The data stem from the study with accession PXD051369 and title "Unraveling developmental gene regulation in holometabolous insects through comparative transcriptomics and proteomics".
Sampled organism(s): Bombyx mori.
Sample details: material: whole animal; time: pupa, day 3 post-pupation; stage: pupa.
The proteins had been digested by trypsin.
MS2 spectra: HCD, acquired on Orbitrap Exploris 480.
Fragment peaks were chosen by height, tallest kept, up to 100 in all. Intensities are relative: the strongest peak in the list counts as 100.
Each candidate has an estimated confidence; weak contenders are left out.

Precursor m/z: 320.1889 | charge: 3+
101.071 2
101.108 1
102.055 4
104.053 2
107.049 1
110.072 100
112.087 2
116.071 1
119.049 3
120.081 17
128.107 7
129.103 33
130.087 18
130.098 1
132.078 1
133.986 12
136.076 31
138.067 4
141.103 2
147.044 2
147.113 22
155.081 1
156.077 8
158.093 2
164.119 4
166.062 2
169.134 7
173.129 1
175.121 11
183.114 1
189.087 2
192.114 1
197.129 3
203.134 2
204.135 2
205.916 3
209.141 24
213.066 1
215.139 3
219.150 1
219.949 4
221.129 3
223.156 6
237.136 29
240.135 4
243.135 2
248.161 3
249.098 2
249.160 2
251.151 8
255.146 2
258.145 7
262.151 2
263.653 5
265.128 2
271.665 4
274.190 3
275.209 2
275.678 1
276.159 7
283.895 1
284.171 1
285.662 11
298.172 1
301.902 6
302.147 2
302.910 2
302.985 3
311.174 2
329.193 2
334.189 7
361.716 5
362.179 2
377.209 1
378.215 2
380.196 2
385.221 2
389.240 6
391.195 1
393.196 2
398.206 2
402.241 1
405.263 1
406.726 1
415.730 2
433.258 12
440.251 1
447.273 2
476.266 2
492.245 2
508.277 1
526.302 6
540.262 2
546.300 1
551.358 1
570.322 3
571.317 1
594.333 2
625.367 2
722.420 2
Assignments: 147.113: y1 +K | 276.159: y2 +E | 389.240: y3 +I | 526.302: y4 +H | 263.653: y4 2+ | 625.367: y5 +V | 722.420: y6 +P | 361.716: y6 2+ | 237.136: b2 +HV | 334.189: b3 +P | 433.258: b4 +V | 570.322: b5 +H | 285.662: b5 2+ | 406.726: b7 2+ +IE | 129.103: y1-H2O | 130.087: y1-NH3 | 258.145: y2-H2O | 402.241: y7-H2O 2+ | 209.141: a2 | 405.263: a4 | 169.134: int(VP-CO) | 197.129: int(VP) | 215.139: int(IE-CO) | 223.156: int(HI-CO) | 243.135: int(IE) | 251.151: int(HI) | 380.196: int(HIE) | 447.273: int(PVHI) | 101.108: immonium K | 102.055: immonium E | 110.072: immonium H
Proposed peptide: HVPVHIEK, almost certain
Mods: none
Calculated mass: 957.5396 Da
Error: +5.5 ppm